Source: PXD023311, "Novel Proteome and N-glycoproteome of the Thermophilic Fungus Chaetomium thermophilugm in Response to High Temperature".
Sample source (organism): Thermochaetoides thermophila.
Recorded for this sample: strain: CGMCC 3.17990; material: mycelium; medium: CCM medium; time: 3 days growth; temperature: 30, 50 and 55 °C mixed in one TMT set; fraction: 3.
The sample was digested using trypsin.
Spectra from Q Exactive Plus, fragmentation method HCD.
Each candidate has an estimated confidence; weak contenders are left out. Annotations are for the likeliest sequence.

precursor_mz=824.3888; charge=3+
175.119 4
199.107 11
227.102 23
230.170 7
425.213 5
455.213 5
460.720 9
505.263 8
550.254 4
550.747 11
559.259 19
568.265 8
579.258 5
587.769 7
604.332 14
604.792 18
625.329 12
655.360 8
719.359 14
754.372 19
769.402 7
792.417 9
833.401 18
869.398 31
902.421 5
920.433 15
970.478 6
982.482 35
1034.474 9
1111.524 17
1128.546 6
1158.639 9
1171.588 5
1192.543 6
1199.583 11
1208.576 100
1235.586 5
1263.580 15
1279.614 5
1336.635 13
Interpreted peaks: 175.119 is y1 | 199.107 is int(PE-28) | 227.102 is int(PE) | 230.170 is intact tag | 425.213 is y3 | 455.213 is int(PEID) | 505.263 is b2 | 604.332 is b3 | 604.792 is y10(2+) | 625.329 is y5 | 655.360 is b4-64 | 719.359 is b4 | 754.372 is y6 | 769.402 is b5-64 | 833.401 is b5 | 869.398 is y7 | 902.421 is b6-18 | 920.433 is b6 | 970.478 is b7-64 | 982.482 is y8 | 1034.474 is b7 | 1111.524 is y9 | 1128.546 is b9-64 | 1192.543 is b9 | 1199.583 is b10-64 | 1208.576 is y10 | 1235.586 is a10 | 1263.580 is b10 | 1279.614 is y11 | 1336.635 is y12
Sequences that fit:
1) (tmt)-M(ox)QVDNSNTGAPEIDESLYSR | near certain, 99%
PTMs: a TMT 6/10/11-plex tag on the N-terminus and oxidation on M1 | Calculated mass: 2470.1485 Da | Error: -1.6 ppm | Residues whose order the peaks leave open: M1-Q2, S16-L17, Y18-S19